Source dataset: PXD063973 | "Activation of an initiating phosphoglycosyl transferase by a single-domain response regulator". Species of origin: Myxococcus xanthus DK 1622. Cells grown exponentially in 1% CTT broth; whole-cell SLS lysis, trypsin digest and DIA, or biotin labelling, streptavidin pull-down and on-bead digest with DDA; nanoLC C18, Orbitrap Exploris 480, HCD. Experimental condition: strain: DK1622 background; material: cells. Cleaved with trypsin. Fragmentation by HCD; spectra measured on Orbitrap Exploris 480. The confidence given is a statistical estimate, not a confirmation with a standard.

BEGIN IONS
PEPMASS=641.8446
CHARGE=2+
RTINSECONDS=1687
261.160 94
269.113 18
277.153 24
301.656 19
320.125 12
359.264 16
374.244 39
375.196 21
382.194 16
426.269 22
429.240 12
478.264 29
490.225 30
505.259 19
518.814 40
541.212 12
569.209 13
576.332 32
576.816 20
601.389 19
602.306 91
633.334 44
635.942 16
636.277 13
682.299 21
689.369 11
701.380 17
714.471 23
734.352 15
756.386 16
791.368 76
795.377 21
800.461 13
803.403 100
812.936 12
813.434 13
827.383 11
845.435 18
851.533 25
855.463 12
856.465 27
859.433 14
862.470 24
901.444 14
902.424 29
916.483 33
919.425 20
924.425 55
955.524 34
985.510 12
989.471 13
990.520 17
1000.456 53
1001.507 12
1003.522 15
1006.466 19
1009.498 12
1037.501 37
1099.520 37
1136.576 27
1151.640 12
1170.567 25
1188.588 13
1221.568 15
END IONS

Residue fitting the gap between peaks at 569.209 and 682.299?
They sit 113.090 apart, and that matches leucine or isoleucine (L/I) (residue mass 113.084).

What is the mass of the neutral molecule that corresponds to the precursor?
1281.675 Da [(m/z − 1.00728) × 2].

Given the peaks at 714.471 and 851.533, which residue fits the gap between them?
The separation is 137.062, consistent with histidine (H) at residue mass 137.059.

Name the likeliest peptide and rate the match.
MDANHLLELVK
Chance of being right: 99%
Not ruled out: -

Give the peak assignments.
359.264  y3
601.389  y5
714.471  y6
851.533  y7
426.269  y7^2
518.814  y9^2
1151.640  y10
576.332  y10^2
569.209  b5
682.299  b6
795.377  b7
924.425  b8
1037.501  b9
1136.576  b10
633.334  precursor-NH3^2
Probable co-eluting peptide: IAVDELGEFYK (2+, m/z 642.33): y6 756.386, y8 1000.456, y9 1099.520, y10 1170.567